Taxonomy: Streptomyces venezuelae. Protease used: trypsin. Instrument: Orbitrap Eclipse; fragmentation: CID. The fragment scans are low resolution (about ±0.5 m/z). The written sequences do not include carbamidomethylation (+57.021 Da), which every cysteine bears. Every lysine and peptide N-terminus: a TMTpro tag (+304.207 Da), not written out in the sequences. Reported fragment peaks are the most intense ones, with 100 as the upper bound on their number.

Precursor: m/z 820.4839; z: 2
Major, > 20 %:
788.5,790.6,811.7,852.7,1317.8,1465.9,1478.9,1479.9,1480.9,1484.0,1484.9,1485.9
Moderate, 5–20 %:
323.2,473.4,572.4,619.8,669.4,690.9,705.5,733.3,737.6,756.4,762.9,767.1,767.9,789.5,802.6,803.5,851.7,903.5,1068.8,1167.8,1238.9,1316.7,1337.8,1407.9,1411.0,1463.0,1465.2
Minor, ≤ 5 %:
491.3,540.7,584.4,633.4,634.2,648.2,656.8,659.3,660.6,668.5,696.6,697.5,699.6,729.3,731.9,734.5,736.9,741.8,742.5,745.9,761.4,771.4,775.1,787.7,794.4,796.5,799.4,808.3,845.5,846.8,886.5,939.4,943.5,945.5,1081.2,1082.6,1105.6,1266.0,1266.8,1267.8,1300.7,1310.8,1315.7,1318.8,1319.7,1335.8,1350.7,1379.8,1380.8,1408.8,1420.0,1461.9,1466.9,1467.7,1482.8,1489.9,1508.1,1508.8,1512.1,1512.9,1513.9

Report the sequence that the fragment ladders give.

Precursor: m/z 820.4839; charge: 2+; neutral mass: 1638.953 Da.

Beginning at water plus a proton (19.018), read the y ions from the C-terminus:
y ion 473.4: +454.4 = an open gap
y ion 572.4: +99.0 = V
y ion 788.5: +216.1 = a gap that fits D + T, or E + S (order open)
y ion 903.5: +115.0 = D
Whole peptide (MH+) minus the last y ion: 736.5 = K(+304.21) with the terminal +304.21

b-ion series, N-terminus onward, starting at 1.007 (a proton):
b1 737.6: +736.6 = K(+304.21) with the terminal +304.21
b2 852.7: +115.1 = D
b4 1068.8: +216.1 = a gap that fits D + T, or E + S (order open)
b5 1167.8: +99.0 = V
b6 1238.9: +71.1 = A
b7 1337.8: +98.9 = V
b8 1465.9: +128.1 = Q
Mass difference, last b ion to MH+ minus H2O: 156.0 = R

Result: KD[216.1]VAVQR, incomplete where a mass is shown.

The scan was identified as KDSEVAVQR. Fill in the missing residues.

The gap of 216.1 is SE, calculated 216.075.
Peptide mass: 1638.955 Da (calculated).

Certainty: 99%
Peak identities: 473.4 = y4+; 572.4 = y5+; 669.4 = b7++; 737.6 = b1+; 771.4 = y7-NH3+; 788.5 = y7+; 789.5 = y7+ M+1; 811.7 = precursor-H2O++; 852.7 = b2+; 903.5 = y8+; 1068.8 = b4+; 1167.8 = b5+; 1238.9 = b6+; 1337.8 = b7+; 1465.9 = b8+; 1466.9 = b8+ M+1